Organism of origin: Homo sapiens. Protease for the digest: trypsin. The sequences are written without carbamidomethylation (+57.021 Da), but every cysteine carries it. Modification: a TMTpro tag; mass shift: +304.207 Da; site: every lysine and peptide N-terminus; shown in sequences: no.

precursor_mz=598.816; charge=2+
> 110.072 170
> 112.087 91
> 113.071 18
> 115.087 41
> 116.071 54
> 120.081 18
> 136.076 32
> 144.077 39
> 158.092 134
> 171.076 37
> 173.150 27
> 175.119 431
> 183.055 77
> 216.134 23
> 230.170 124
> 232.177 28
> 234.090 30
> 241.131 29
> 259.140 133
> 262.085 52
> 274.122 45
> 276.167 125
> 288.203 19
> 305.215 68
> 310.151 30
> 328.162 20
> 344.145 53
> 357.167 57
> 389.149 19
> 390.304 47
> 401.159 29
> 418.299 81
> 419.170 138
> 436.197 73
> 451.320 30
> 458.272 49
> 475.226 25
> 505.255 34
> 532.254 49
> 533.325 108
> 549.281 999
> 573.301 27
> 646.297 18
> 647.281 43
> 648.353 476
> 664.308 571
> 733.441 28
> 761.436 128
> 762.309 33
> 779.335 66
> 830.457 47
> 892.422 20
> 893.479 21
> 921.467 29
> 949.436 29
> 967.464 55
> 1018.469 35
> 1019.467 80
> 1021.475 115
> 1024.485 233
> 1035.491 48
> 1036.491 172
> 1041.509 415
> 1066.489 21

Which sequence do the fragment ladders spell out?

The precursor, m/z 598.816 with charge state 2+, has neutral mass 1195.617 Da.

y ladder (C-terminus first), start = water + proton (19.018):
y1 175.119: +156.101 = R
y2 276.167: +101.048 = T
y3 436.197: +160.030 = C(+57.02)
y4 549.281: +113.084 = L/I
y5 664.308: +115.027 = D
y6 779.335: +115.027 = D
The last y ion falls 417.29 short of MH+, which corresponds to L/I with the terminal +304.21

The b series goes from the N-terminus, and its starting value is a proton (1.007):
b1 418.299: +417.292 = L/I with the terminal +304.21
b2 533.325: +115.026 = D
b3 648.353: +115.028 = D
b4 761.436: +113.083 = L/I
b5 921.467: +160.031 = C(+57.02)
From the last b ion to the whole peptide (MH+ - H2O): 257.15 = possibly R + T

Sequence matched: LDDLCTR (theoretical mass 1195.619 Da). The steps do not tell L from I, so the letters chosen there are not shown by the ladders.

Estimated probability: 0.99
Assignments: imm R-NH3 112.087, y1-NH3 158.092, y1 175.119, internal CT-CO 234.090, y2-NH3 259.140, internal CT 262.085, internal LC 274.122, y2 276.167, intact tag 305.215, internal DDL 344.145, internal DLC 389.149, a1 390.304, b1 418.299, y3-NH3 419.170, y3 436.197, y4-NH3 532.254, b2 533.325, y4 549.281, y5-H2O 646.297, y5-NH3 647.281, b3 648.353, y5 664.308, a4 733.441, b4 761.436, y6-NH3 762.309, y6 779.335, b5 921.467